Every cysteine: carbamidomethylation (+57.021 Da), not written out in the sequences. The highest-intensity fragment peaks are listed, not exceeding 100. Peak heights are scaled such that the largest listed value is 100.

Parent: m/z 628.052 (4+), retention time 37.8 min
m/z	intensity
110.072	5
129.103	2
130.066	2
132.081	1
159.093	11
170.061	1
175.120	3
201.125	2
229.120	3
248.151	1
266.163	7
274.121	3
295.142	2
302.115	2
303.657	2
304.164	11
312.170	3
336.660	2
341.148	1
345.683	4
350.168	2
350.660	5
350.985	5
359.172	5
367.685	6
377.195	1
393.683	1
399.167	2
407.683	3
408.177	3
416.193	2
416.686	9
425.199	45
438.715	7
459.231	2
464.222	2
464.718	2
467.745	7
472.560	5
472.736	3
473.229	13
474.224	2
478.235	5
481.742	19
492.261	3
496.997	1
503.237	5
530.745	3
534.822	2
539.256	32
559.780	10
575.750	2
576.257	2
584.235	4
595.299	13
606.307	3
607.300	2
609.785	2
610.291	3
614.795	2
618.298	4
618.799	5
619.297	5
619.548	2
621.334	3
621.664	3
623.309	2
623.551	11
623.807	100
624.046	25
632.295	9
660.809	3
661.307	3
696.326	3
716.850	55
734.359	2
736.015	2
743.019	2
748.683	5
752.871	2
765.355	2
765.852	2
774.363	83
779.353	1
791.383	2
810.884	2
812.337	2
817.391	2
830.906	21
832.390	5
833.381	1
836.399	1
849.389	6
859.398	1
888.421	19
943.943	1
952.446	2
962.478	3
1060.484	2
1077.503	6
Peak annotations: 175.120 (y1 +R), 304.164 (y2 +E), 345.683 (y5++ +TRE), 438.715 (y7++ +GE), 503.237 (y8++ +E), 559.780 (y9++ +L), 595.299 (y10++ +A), 623.807 (y11++ +G), 716.850 (y12++ +W), 478.235 (y12+++), 774.363 (y13++ +D), 830.906 (y14++ +I), 888.421 (y15++ +D), 952.446 (y16++ +Q), 748.683 (y19+++ +PEN), 791.383 (y20+++ +K), 266.163 (b2 +HK), 492.261 (b4 +PE), 606.307 (b5 +N), 303.657 (b5++), 734.359 (b6 +Q), 367.685 (b6++), 849.389 (b7 +D), 425.199 (b7++), 962.478 (b8 +I), 481.742 (b8++), 1077.503 (b9 +D), 539.256 (b9++), 632.295 (b10++ +W), 660.809 (b11++ +G), 696.326 (b12++ +A), 752.871 (b13++ +L), 817.391 (b14++ +E), 736.015 (b19+++), 859.398 (y7-NH3), 765.355 (y13-H2O++), 765.852 (y13-NH3++), 943.943 (y16-NH3++), 248.151 (b2-H2O), 295.142 (b5-NH3++), 359.172 (b6-NH3++), 416.193 (b7-H2O++), 416.686 (b7-NH3++), 472.736 (b8-H2O++), 473.229 (b8-NH3++), 1060.484 (b9-NH3), 530.745 (b9-NH3++), 623.551 (prec-H2O++++), 201.125 (internal-DI-CO), 229.120 (internal-DI), 274.121 (internal-DW-CO), 302.115 (internal-DW), 341.148 (internal-PEN), 584.235 (internal-PENQD), 110.072 (Imm-H), 159.093 (Imm-W), 661.307 (b11++ isotope)
Ranking:
1) HKPENQDIDWGALEGETREER: 99%
Monoisotopic mass: 2508.1629 Da
Explained intensity: 82%
Bond coverage: 16 of 20
Source protein: Plastin-2 (LCP1, P13796)
Observed mass: 2508.179 Da

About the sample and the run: The sample was taken from Homo sapiens. The experiment used HCD for fragmentation.